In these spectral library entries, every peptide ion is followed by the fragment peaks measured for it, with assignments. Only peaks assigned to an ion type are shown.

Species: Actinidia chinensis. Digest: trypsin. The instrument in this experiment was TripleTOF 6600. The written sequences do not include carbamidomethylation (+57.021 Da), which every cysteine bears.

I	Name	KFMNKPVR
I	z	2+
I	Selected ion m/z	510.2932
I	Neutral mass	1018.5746
891.488 = 63.4 [y7]
874.472 = 10.5 [y7-NH3]
744.420 = 100.0 [y6]
649.343 = 10.5 [b5]
613.383 = 26.3 [y5]
501.783 = 47.4 [precursor-NH3²⁺]
446.249 = 31.6 [y7²⁺]
407.215 = 10.5 [b3]
371.233 = 15.8 [y3]
354.212 = 10.5 [y3-NH3]
Chance of being right: 98%